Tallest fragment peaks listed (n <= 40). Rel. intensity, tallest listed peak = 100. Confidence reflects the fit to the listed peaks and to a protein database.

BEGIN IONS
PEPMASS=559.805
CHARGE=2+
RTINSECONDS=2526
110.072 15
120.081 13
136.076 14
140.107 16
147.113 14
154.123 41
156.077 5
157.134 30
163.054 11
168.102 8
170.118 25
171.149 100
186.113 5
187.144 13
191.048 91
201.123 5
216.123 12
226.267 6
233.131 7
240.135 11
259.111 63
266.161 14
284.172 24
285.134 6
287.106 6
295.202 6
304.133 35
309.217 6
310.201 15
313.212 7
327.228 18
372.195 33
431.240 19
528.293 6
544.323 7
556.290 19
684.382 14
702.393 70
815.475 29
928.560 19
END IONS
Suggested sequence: (+43.01)-M(+15.99)LIGTIFHK - 0.90
Mods: carbamylation on the N-terminus and oxidation on M1
Elemental formula: C51H83N13O13S
Calculated mass: 1117.5954 Da
Matched intensity: 46%
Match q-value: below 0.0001
Precursor neutral mass: 1117.595 Da
Fragment annotation:
| m/z | ion |
|---|---|
| 191.048 | b1 |
| 702.393 | y6 |
| 304.133 | b2 |
| 815.475 | y7 |
| 284.172 | y2 |
| 431.240 | y3 |
| 928.560 | y8 |
| 110.072 | H immonium |
| 684.382 | y6-H2O |
| 266.161 | y2-H2O |
| 147.113 | y1 |
| 120.081 | F immonium |
| 163.054 | a1 |
| 240.135 | b2-CH4SO |
| 544.323 | y4 |
| 285.134 | int(FH) |

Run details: Species sampled: Mus musculus. The sample: strain: NIH3T3; material: cell lysate; extract: biotinylated 20(S)-hydroxycholesterol probe pulldown. Proteolysis was carried out with trypsin. Note that fragmentation was by HCD.